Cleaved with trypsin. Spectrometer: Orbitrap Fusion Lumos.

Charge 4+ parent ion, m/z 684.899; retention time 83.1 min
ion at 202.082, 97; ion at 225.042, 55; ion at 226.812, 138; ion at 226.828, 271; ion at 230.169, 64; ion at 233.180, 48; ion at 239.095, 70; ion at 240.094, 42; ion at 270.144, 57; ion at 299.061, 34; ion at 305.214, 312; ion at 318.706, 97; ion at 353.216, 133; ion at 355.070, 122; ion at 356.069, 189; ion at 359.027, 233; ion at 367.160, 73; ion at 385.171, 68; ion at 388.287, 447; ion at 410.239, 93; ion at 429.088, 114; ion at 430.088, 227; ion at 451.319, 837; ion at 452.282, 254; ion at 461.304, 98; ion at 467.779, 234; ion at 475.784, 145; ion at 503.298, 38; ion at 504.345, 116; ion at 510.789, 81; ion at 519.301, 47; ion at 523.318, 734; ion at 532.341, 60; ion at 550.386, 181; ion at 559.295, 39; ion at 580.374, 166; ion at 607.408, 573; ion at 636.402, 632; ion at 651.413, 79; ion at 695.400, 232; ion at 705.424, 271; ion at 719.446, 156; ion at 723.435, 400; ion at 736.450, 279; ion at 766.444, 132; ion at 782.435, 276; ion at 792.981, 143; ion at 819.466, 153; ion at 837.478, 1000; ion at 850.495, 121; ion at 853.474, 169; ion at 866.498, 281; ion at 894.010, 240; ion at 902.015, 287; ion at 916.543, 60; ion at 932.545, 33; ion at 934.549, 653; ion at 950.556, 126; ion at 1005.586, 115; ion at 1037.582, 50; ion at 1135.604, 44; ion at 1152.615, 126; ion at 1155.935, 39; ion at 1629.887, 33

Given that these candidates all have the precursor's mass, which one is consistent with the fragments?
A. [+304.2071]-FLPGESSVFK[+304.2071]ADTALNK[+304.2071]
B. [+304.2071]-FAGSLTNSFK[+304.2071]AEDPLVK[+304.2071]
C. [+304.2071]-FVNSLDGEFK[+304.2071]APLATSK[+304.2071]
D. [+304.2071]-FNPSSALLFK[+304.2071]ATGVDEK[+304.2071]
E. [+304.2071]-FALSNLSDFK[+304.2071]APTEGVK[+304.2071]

E; [+304.2071]-FALSNLSDFK[+304.2071]APTEGVK[+304.2071]. How many b and y ions match? 3 for A, 4 for B, 2 for C, 4 for D and 21 for E.

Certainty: very strong, 99%
Peaks accounted for:
451.319  y1
550.386  y2
607.408  y3
736.450  y4
934.549  y6
467.779  y6^2+
1005.586  y7
503.298  y7^2+
719.446  y8^2+
792.981  y9^2+
850.495  y10^2+
894.010  y11^2+
452.282  b1
523.318  b2
636.402  b3
723.435  b4
837.478  b5
950.556  b6
1152.615  b8
866.498  b10^2+
902.015  b11^2+
916.543  y6-H2O
705.424  b4-H2O
819.466  b5-H2O
932.545  b6-H2O
202.082  internal SN
270.144  internal APT
385.171  internal PTEG
504.345  internal K[+304.2071]A
580.374  internal FK[+304.2071]
651.413  internal FK[+304.2071]A
695.400  internal DFK[+304.2071]
766.444  internal DFK[+304.2071]A
782.435  internal SDFK[+304.2071]
305.214  cleaved tag